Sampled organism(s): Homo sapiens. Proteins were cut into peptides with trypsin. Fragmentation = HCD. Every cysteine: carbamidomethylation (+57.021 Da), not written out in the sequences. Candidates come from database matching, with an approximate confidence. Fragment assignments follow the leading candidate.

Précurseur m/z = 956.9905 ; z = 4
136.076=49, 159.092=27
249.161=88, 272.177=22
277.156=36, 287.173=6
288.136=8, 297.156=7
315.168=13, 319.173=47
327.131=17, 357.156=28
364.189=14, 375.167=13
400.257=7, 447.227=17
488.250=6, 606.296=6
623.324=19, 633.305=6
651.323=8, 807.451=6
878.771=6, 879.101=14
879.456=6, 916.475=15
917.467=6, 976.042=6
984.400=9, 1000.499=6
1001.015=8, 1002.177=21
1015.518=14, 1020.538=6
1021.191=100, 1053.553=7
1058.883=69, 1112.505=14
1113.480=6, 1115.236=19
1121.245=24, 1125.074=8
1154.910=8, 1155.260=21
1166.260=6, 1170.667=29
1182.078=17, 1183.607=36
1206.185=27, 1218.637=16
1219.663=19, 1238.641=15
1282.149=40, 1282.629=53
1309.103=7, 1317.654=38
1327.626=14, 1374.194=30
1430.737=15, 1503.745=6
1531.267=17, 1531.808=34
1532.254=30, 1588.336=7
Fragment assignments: 136.076: immonium Y | 159.092: immonium W | 249.161: a2 | 277.156: b2 | 288.136: int(TW) | 315.168: int(IGGS) | 319.173: y3 | 357.156: int(STW-H2O) | 364.189: b3 | 375.167: int(STW) | 447.227: b4-H2O | 488.250: int(STWI) | 623.324: a5 | 633.305: b5-H2O | 651.323: b5 | 878.771: y22 3+ | 879.101: y22 3+ iso1 | 916.475: y23 3+ | 984.400: y8 | 1000.499: y16 2+ | 1002.177: y26 3+ | 1021.191: y27 3+ | 1058.883: y28 3+ | 1112.505: y9 | 1182.078: y19 2+ | 1183.607: y31 3+ | 1238.641: y20 2+ | 1282.149: y21 2+ | 1317.654: y22 2+ | 1327.626: y11 | 1374.194: y23 2+ | 1430.737: y24 2+ | 1531.267: y27 2+
Peptide: LYSTWIGGSILASLDTFKKMWVSKKEYEEDGSR
Match confidence: probable, 90%
Lower-ranked matches: nothing close
Matched intensity: 66% | Protein: Beta-centractin (ACTR1B, P42025) | Location: 337-369 | Observed mass: 3823.933 Da | Residues the ladder does not order: L1-Y2, T4-W5, G8-S9, D15-F17, K18-V22, S23-K24, E26-D30, G31-R33